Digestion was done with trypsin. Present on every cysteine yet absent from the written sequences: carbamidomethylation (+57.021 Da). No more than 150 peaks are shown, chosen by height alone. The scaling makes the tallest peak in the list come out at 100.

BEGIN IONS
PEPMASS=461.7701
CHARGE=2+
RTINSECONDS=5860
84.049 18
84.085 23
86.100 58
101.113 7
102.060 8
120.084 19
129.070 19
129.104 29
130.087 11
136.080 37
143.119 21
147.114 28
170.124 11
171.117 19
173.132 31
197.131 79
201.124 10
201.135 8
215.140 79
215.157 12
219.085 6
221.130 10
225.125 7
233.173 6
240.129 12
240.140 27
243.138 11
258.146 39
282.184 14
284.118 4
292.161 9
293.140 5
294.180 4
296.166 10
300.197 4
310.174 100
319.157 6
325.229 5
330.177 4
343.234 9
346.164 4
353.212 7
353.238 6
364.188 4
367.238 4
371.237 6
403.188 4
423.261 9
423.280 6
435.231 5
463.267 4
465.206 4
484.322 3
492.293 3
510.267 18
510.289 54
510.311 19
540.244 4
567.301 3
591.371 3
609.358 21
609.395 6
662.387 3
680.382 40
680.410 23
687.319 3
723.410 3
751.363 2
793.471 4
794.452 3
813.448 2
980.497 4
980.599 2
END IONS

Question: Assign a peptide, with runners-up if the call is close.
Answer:
1) EIAVSIYK - 0.99

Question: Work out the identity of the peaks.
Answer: y1-NH3 (130.087); y1 (147.114); a2 (215.140); b2-H2O (225.125); b2 (243.138); int. AVS (258.146); b3-H2O (296.166); y2 (310.174); int. SIY (364.188); y3 (423.261); y4 (510.289); y5 (609.358); y6-H2O (662.387); y6 (680.410); y7 (793.471)

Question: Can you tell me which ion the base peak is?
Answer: m/z: 310.174 | Ion: y2 | Description: the last 2 residues (YK), charge 1+

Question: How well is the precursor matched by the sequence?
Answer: Using the theoretical m/z of 461.7658, one obtains an error of +9.2 ppm.